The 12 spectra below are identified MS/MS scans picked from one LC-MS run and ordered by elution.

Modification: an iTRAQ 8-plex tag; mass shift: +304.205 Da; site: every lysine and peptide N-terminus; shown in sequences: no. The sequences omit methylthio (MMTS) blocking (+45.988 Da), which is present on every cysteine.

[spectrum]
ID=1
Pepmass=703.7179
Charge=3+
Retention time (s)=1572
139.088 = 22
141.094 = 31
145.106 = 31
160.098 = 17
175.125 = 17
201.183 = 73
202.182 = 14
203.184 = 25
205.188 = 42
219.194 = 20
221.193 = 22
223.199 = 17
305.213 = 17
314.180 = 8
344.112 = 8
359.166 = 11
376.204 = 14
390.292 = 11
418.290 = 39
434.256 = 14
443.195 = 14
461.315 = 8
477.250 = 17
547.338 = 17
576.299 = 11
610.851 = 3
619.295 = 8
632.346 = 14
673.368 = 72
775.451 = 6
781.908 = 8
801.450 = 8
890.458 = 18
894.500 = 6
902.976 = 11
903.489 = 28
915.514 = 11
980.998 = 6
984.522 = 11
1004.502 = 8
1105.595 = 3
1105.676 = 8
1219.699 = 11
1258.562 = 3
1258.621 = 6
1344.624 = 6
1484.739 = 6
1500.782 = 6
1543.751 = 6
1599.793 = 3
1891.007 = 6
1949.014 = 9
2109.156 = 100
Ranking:
- LENNDNKPVTNSR	0.99
Precursor mass error: -5.5 ppm; Measured neutral mass: 2108.132 Da
Fragment ions: 305.213 (tag ion); 359.166 (y3-NH3); 418.290 (b1); 477.250 (y4); 547.338 (b2); 576.299 (y5); 673.368 (y6); 781.908 (y11 2+); 890.458 (b5); 915.514 (b11-H2O 2+); 1004.502 (b6); 1105.676 (y7); 1219.699 (y8); 2109.156 (p)

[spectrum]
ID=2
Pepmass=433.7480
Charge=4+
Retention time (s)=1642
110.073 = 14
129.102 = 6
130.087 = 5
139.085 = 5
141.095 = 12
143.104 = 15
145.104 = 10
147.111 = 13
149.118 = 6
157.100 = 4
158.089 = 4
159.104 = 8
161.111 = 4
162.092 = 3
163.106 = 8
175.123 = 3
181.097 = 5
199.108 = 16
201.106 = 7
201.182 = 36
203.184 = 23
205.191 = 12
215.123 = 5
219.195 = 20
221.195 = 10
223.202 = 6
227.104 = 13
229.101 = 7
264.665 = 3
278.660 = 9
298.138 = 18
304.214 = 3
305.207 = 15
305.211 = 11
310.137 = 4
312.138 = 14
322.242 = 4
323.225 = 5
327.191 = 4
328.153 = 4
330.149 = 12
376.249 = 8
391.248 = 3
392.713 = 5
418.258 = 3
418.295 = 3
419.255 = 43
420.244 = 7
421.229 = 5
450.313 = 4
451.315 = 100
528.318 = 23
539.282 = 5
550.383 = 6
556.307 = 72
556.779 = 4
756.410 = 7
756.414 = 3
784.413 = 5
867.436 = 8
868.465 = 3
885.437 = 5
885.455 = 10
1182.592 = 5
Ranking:
- NHPMTPEAVK	0.99
Precursor mass error: +1.7 ppm; Protein's organism: Homo sapiens; Measured neutral mass: 1730.963 Da
Fragment ions: 110.073 (imm H); 181.097 (internal TP-H2O); 199.108 (internal TP); 201.106 (internal PM-CO); 227.104 (internal PE); 229.101 (internal PM); 278.660 (b2 2+); 298.138 (internal PEA); 305.211 (tag ion); 310.137 (internal TPE-H2O); 312.138 (internal PMT-H2O); 327.191 (b3 2+); 328.153 (internal TPE); 330.149 (internal PMT); 392.713 (b4 2+); 419.255 (b1); 451.315 (y1); 528.318 (a2); 539.282 (b2-NH3); 550.383 (y2); 556.307 (b2); 756.414 (a4); 784.413 (b4); 867.436 (b5-H2O); 885.455 (b5); 1182.592 (b8)

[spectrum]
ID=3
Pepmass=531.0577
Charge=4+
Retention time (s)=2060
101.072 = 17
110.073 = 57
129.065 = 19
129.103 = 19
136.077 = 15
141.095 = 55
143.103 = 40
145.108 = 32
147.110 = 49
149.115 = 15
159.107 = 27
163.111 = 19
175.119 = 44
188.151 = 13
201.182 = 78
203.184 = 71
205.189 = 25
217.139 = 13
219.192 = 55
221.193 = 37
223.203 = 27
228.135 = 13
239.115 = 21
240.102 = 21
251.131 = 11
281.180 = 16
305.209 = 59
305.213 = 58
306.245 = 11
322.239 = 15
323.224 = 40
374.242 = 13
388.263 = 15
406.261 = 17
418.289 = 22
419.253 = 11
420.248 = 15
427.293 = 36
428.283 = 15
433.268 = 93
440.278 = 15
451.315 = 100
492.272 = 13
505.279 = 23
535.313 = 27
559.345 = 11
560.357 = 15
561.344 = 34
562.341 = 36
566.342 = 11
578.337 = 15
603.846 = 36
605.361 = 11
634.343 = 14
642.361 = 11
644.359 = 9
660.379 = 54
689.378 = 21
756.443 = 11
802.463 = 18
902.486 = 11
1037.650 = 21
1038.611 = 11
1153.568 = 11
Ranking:
- QQQLLNEENLRK	0.90
Precursor mass error: -6.9 ppm; Measured neutral mass: 2120.202 Da
Fragment ions: 101.072 (imm Q); 305.209 (tag ion); 433.268 (b1); 451.315 (y1); 603.846 (y7 2+); 660.379 (y8 2+); 689.378 (b3); 802.463 (b4)

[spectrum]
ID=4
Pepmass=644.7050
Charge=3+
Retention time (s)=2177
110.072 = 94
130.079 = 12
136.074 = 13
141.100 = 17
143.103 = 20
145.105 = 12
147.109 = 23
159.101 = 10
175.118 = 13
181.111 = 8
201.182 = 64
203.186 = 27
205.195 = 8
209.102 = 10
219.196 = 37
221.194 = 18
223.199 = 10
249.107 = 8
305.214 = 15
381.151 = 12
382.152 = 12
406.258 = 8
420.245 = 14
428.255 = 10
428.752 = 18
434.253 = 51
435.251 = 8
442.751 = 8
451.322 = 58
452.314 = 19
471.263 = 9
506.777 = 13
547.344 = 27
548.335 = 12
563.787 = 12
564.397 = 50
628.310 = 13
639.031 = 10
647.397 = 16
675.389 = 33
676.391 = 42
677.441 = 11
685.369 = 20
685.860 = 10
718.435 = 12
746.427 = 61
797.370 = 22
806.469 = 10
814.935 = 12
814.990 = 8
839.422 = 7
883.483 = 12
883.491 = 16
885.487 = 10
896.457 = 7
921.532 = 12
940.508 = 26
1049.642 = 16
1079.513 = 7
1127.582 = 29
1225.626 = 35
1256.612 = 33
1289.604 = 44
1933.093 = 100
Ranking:
- ELQAHGADELLK	0.99
Precursor mass error: -0.3 ppm; Protein's organism: Homo sapiens; Measured neutral mass: 1931.093 Da
Fragment ions: 110.072 (imm H); 381.151 (internal HGAD); 406.258 (a1); 434.253 (b1); 451.322 (y1); 547.344 (b2); 563.787 (b8 2+); 564.397 (y2); 628.310 (b9 2+); 639.031 (p-NH3 3+); 647.397 (a3); 675.389 (b3); 718.435 (a4); 746.427 (b4); 883.491 (b5); 921.532 (y5); 940.508 (b6)

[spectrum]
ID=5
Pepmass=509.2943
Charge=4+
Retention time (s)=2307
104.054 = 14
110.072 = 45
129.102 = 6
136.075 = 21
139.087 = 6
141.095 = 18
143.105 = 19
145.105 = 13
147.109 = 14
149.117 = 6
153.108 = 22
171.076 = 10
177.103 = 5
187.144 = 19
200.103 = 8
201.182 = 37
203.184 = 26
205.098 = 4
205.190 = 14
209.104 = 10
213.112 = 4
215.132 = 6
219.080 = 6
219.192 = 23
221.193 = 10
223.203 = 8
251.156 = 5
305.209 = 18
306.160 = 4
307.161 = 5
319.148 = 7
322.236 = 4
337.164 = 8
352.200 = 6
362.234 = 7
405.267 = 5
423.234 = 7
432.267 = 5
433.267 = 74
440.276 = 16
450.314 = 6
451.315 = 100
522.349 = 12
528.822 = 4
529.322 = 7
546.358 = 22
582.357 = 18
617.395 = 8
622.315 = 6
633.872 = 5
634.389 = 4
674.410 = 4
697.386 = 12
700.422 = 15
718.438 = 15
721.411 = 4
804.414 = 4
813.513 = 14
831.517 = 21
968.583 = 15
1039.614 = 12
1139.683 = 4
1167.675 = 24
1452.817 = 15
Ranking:
- QIATLHAQVADMK	0.99
Precursor mass error: -3.5 ppm; Protein's organism: Homo sapiens; Measured neutral mass: 2033.148 Da
Fragment ions: 104.054 (imm M); 110.072 (imm H); 200.103 (internal AQ); 209.104 (internal HA); 352.200 (internal TLH); 423.234 (internal ATLH); 433.267 (b1); 451.315 (y1); 529.322 (b2-NH3); 546.358 (b2); 582.357 (y2); 617.395 (b3); 633.872 (b9 2+); 697.386 (y3); 700.422 (b4-H2O); 718.438 (b4); 813.513 (b5-H2O); 831.517 (b5); 968.583 (b6); 1039.614 (b7); 1139.683 (a8); 1167.675 (b8); 1452.817 (b11)

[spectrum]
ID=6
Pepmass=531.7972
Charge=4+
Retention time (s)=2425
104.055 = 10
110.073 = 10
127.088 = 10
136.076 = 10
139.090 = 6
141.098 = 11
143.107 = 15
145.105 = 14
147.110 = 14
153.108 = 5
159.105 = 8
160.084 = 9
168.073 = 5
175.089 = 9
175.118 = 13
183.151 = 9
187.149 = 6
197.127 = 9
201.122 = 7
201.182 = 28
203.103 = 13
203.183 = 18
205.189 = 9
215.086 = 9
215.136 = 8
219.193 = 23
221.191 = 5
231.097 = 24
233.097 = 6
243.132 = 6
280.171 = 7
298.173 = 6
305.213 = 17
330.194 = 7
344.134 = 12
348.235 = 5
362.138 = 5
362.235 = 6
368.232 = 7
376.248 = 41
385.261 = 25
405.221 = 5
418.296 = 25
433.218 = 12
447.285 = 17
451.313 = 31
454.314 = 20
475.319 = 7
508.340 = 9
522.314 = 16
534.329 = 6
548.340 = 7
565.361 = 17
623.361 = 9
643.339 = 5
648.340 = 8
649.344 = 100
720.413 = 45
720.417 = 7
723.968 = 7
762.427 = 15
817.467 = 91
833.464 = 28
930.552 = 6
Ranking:
- AASDIAMTELPPTHPIR	0.90
Precursor mass error: +11.5 ppm; Protein's organism: Homo sapiens; Measured neutral mass: 2123.160 Da
Fragment ions: 104.055 (imm M); 110.073 (imm H); 175.118 (y1); 203.103 (internal TE-CO); 215.086 (internal MT-H2O); 231.097 (internal TE); 233.097 (internal MT); 243.132 (internal EL); 305.213 (tag ion); 362.138 (internal MTE); 368.232 (y3-NH3); 376.248 (b1); 433.218 (internal PPTH); 447.285 (b2); 522.314 (y4); 623.361 (y5); 649.344 (b4); 720.417 (y6); 762.427 (b5); 817.467 (y7); 833.464 (b6); 930.552 (y8)

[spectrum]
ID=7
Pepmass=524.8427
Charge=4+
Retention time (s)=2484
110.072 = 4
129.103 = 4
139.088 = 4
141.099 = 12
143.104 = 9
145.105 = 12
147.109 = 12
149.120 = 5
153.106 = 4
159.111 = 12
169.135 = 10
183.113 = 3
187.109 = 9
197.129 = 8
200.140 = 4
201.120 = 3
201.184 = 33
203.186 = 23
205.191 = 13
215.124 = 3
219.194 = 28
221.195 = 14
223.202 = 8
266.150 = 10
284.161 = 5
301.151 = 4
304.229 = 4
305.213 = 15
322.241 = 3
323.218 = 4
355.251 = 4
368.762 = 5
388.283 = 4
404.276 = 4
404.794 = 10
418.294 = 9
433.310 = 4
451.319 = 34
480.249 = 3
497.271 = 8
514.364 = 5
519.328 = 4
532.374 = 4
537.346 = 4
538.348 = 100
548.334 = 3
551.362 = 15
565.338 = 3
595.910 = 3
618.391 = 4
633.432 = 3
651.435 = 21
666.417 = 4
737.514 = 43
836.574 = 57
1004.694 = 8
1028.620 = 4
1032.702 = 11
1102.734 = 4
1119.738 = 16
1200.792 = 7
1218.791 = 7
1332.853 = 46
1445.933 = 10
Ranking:
- KVPVSVNLLSK	0.99
Precursor mass error: -3.8 ppm; Protein's organism: Homo sapiens; Measured neutral mass: 2095.342 Da
Fragment ions: 169.135 (internal VP-CO); 187.109 (internal VS); 197.129 (internal VP); 266.150 (internal PVS-H2O); 284.161 (internal PVS); 301.151 (internal SVN); 305.213 (tag ion); 433.310 (y1-H2O); 451.319 (y1); 497.271 (internal PVSVN); 538.348 (y2); 551.362 (b5-H2O 2+); 633.432 (y3-H2O); 651.435 (y3); 737.514 (b1); 836.574 (b2); 1032.702 (b4); 1119.738 (b5); 1200.792 (b6-H2O); 1218.791 (b6); 1332.853 (b7); 1445.933 (b8)

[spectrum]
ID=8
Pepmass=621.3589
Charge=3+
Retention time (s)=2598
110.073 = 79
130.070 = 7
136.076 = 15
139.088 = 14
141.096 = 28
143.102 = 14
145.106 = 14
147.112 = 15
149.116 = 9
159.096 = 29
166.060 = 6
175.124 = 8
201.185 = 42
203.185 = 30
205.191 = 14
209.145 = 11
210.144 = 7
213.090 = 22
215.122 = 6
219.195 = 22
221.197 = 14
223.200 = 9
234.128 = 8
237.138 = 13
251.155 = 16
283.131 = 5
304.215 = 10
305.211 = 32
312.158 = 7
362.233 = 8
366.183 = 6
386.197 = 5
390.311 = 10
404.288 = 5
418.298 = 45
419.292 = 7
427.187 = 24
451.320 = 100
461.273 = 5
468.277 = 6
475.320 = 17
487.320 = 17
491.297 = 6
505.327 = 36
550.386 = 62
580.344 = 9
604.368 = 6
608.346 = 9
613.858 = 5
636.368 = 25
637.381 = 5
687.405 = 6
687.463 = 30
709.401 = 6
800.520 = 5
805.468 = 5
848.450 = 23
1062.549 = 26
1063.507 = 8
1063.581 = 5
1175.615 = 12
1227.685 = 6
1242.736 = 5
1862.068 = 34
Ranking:
- ISMPDVDLHVK	0.99
Precursor mass error: -2.4 ppm; Protein's organism: Homo sapiens; Measured neutral mass: 1861.055 Da
Fragment ions: 110.073 (imm H); 305.211 (tag ion); 312.158 (internal PDV); 418.298 (b1); 451.320 (y1); 487.320 (b2-H2O); 505.327 (b2); 550.386 (y2); 613.858 (y8 2+); 636.368 (b3); 800.520 (y4); 848.450 (b5); 1062.549 (b7); 1175.615 (b8); 1862.068 (p)

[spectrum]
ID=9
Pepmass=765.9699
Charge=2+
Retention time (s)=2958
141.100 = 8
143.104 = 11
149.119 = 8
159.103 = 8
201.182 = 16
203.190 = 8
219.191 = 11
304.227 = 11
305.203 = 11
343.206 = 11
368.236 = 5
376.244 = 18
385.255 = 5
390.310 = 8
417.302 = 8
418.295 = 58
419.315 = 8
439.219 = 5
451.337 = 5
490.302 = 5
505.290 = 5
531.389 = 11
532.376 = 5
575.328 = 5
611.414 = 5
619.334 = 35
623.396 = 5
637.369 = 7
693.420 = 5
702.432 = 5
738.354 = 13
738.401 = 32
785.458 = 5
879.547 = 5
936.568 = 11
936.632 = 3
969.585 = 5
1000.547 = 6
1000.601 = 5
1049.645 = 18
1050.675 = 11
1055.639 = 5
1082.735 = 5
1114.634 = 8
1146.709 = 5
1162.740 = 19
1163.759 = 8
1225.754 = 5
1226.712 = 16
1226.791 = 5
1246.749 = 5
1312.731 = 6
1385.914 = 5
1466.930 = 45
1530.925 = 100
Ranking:
- LIGNM(+15.99)ALLPIR	0.95
Precursor mass error: -1.2 ppm; Protein's organism: Homo sapiens; Measured neutral mass: 1529.925 Da
Fragment ions: 368.236 (y3-NH3); 385.255 (y3); 418.295 (b1); 531.389 (b2); 611.414 (y5); 702.432 (b4); 1000.547 (y9); 1226.712 (b9-NH3); 1530.925 (p)

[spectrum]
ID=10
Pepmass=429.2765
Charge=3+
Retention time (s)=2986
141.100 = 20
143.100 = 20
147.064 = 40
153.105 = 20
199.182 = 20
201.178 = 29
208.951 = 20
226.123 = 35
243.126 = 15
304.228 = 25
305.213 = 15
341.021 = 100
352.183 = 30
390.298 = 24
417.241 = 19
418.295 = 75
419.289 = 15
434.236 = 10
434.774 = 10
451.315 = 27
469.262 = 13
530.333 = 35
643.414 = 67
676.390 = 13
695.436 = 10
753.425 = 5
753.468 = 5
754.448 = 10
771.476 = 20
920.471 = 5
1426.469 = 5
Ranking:
- IPQLLLER	0.99
Precursor mass error: +0.3 ppm; Protein's organism: Homo sapiens; Measured neutral mass: 1284.808 Da
Fragment ions: 305.213 (tag ion); 390.298 (a1); 417.241 (y3); 418.295 (b1); 434.774 (y7 2+); 530.333 (y4); 643.414 (b3); 753.468 (y6-H2O); 754.448 (y6-NH3); 771.476 (y6)

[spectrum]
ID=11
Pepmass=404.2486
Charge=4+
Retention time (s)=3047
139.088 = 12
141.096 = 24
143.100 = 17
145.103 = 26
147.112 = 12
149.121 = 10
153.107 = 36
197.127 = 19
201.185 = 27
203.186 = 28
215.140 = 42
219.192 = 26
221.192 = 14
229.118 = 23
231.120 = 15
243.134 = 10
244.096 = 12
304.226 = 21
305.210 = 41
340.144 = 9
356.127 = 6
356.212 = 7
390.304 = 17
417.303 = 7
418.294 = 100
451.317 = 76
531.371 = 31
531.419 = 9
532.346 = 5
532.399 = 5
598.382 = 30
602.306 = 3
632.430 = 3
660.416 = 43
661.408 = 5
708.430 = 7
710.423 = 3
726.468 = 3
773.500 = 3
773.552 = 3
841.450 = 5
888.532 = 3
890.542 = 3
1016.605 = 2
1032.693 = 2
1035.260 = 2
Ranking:
- ILELDQFK	0.99
Precursor mass error: +0.2 ppm; Protein's organism: Homo sapiens; Measured neutral mass: 1612.965 Da
Fragment ions: 305.210 (tag ion); 390.304 (a1); 418.294 (b1); 451.317 (y1); 531.371 (b2); 598.382 (y2); 632.430 (a3); 660.416 (b3); 708.430 (y3-H2O); 773.500 (b4); 841.450 (y4); 888.532 (b5); 1016.605 (b6)

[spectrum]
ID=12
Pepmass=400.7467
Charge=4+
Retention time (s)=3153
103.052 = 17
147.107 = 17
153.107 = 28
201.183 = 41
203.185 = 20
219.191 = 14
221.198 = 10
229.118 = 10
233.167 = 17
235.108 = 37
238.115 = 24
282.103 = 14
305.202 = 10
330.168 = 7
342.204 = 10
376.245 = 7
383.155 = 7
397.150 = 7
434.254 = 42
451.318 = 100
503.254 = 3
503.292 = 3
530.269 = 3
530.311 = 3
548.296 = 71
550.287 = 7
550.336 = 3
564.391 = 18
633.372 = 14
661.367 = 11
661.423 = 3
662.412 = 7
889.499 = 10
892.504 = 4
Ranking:
- ENLLDFIK	0.95
Precursor mass error: +5.2 ppm; Protein's organism: Homo sapiens; Measured neutral mass: 1598.958 Da
Fragment ions: 342.204 (internal LLD); 434.254 (b1); 451.318 (y1); 548.296 (b2); 889.499 (b5)

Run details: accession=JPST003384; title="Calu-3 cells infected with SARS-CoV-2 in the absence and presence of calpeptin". Origin (species): Homo sapiens. The study examines how the proteome of the human lung adenocarcinoma cell line Calu-3 changes on SARS-CoV-2 infection. Infection was done with and without calpeptin, a cysteine protease inhibitor that acts on the viral protease Mpro and on host cathepsin L and calpain. Each sample was fractionated, apparently by cation exchange, and the fractions were analysed by LC-MS/MS. Sample conditions: strain: Calu-3; material: cells. Protease used: trypsin. Acquisition was done on TripleTOF 5600.